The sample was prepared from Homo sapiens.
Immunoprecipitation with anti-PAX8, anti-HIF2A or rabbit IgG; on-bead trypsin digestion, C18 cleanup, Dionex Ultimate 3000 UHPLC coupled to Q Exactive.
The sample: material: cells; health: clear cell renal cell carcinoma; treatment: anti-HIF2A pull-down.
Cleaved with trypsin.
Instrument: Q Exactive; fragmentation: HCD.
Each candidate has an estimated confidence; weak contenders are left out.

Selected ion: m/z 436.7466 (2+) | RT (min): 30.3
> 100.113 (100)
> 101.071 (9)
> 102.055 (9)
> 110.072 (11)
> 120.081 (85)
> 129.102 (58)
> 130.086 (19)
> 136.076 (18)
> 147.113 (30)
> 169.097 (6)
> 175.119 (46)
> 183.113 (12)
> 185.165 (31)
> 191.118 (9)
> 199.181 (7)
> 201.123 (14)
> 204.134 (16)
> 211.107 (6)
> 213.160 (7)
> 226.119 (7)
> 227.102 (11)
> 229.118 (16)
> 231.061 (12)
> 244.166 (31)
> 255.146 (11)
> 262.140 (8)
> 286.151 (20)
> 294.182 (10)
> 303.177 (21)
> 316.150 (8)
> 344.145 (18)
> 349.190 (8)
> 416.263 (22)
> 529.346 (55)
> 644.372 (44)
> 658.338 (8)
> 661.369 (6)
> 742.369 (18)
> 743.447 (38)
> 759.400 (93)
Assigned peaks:
175.119 → y1
303.177 → y2
416.263 → y3
529.346 → y4
644.372 → y5
759.400 → y6
229.118 → b2
344.145 → b3
286.151 → y2-17
742.369 → y6-17
211.107 → b2-18
201.123 → a2
316.150 → a3
101.071 → imm. Q
Top hit: LDDLLQR
Probability correct: 0.35
Alternative assignments: IDDLIQR 0.30; LDDILQR 0.30
Leucine and isoleucine cannot be told apart here.